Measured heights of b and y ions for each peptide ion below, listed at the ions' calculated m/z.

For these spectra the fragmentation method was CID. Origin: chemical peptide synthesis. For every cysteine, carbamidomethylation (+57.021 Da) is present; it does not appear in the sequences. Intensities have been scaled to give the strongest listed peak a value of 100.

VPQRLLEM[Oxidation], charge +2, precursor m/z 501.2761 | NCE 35
(451.74,100.00)(y7^2+) (836.50,35.01)(b7) (707.46,22.00)(b6) (166.05,15.00)(y1) (418.75,10.00)(b7^2+)
(805.42,8.00)(y6) (295.10,7.00)(y2) (408.18,6.00)(y3) (594.37,5.00)(b5) (677.37,5.00)(y5)
(481.29,4.00)(b4) (197.13,3.00)(b2) (403.22,3.00)(y6^2+) (902.48,3.00)(y7) (521.26,1.00)(y4)

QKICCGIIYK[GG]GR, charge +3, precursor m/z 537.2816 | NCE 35
(637.34,100.00)(y4) (750.43,60.99)(y5) (375.72,43.99)(y5^2+) (474.28,37.99)(y3) (319.17,31.01)(y4^2+)
(487.25,22.00)(b8^2+) (232.14,18.99)(y2) (430.71,18.99)(b7^2+) (860.41,11.00)(b7) (690.31,9.00)(b5)
(677.34,7.00)(y10^2+) (432.26,6.00)(y6^2+) (620.80,5.00)(y9^2+) (568.78,4.00)(b9^2+) (747.33,4.00)(b6)
(460.77,3.00)(y7^2+) (973.50,3.00)(b8) (237.64,2.00)(y3^2+) (374.17,2.00)(b6^2+) (718.36,2.00)(b11^2+)
(741.39,2.00)(y11^2+) (175.12,1.00)(y1) (370.24,1.00)(b3) (530.28,1.00)(b4) (863.51,1.00)(y6)

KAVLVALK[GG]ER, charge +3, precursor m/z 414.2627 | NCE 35
(546.30,100.00)(y3) (582.40,85.01)(b6) (330.20,83.01)(y4^2+) (511.36,71.00)(b5) (304.16,50.00)(y2)
(365.71,50.00)(y5^2+) (659.38,32.01)(y4) (273.65,29.00)(y3^2+) (556.84,17.00)(y9^2+) (730.42,17.00)(y5)
(695.48,16.00)(b7) (469.31,12.00)(b8^2+) (175.12,11.00)(y1) (291.70,8.00)(b6^2+) (348.24,7.00)(b7^2+)
(521.32,7.00)(y8^2+) (533.83,7.00)(b9^2+) (471.79,5.00)(y7^2+) (299.21,4.00)(b3) (200.14,2.00)(b2)
(256.18,2.00)(b5^2+) (829.49,1.00)(y6)

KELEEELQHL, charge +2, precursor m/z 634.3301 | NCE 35
(568.78,100.00)(b9^2+) (999.50,64.99)(b8) (1010.52,33.01)(y8) (269.16,30.00)(y2) (1139.56,29.00)(y9)
(768.39,20.00)(y6) (897.43,18.01)(y7) (871.44,15.00)(b7) (510.30,13.00)(y4) (758.36,12.00)(b6)
(500.27,8.00)(b4) (258.14,6.00)(b2) (371.23,6.00)(b3) (379.68,6.00)(b6^2+) (639.35,6.00)(y5)
(397.22,5.00)(y3) (1136.56,1.00)(b9)

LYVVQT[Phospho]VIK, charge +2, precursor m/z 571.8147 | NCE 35
(866.47,100.00)(y7) (277.15,52.00)(b2) (767.41,48.00)(y6) (376.22,21.00)(b3) (668.34,16.00)(y5)
(540.28,9.00)(y4) (433.74,7.00)(y7^2+) (475.29,7.00)(b4) (515.27,7.00)(y8^2+) (996.52,4.00)(b8)
(260.20,3.00)(y2) (359.27,3.00)(y3) (603.35,3.00)(b5) (1029.54,3.00)(y8) (883.43,2.00)(b7)
(384.21,1.00)(y6^2+)

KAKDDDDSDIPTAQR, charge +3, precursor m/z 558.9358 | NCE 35
(572.32,100.00)(y5) (286.66,37.01)(y5^2+) (495.70,26.00)(b9^2+) (552.25,20.00)(b10^2+) (1103.49,15.00)(b10)
(475.26,10.00)(y4) (990.40,6.00)(b9) (374.21,5.00)(y3) (600.77,4.00)(b11^2+) (685.40,4.00)(y6)
(773.85,4.00)(y14^2+) (343.20,3.00)(y6^2+) (394.67,3.00)(b7^2+) (673.32,3.00)(b6) (788.34,3.00)(b7)
(438.19,2.00)(b8^2+) (443.26,2.00)(b4) (651.30,2.00)(b12^2+) (686.82,2.00)(b13^2+) (800.43,2.00)(y7)
(875.37,2.00)(b8) (887.46,1.00)(y8)

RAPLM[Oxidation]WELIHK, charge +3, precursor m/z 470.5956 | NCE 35
(438.28,100.00)(b4) (450.72,96.00)(b7^2+) (632.34,72.02)(b10^2+) (825.46,60.01)(y6) (585.32,56.01)(b5)
(510.34,43.99)(y4) (771.40,43.99)(b6) (293.16,39.99)(b5^2+) (639.38,36.01)(y5) (386.20,28.00)(b6^2+)
(413.23,28.00)(y6^2+) (486.75,20.00)(y7^2+) (507.27,16.00)(b8^2+) (284.17,12.00)(y2) (397.26,12.00)(y3)
(147.11,8.00)(y1) (228.15,8.00)(b2) (563.81,8.00)(b9^2+) (900.44,8.00)(b7) (1126.61,8.00)(b9)
(591.82,4.00)(y9^2+) (1013.52,4.00)(b8)

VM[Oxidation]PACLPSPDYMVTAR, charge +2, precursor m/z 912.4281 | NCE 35
(789.38,100.00)(y14^2+) (1136.54,62.01)(y10) (688.32,17.00)(b6) (1577.75,12.00)(y14) (1249.62,11.00)(y11)
(1409.66,8.00)(y12) (862.89,7.00)(y15^2+) (872.40,6.00)(b8) (952.46,5.00)(y8) (575.23,4.00)(b5)
(740.38,4.00)(y6) (1578.70,4.00)(b14) (415.20,3.00)(b4) (577.31,3.00)(y5) (855.40,3.00)(y7)
(1477.65,3.00)(b13) (1649.74,3.00)(b15) (347.20,2.00)(y3) (625.32,2.00)(y11^2+) (705.33,2.00)(y12^2+)
(785.37,2.00)(b7) (1039.49,2.00)(y9) (1084.48,2.00)(b10) (520.25,1.00)(y9^2+) (1247.54,1.00)(b11)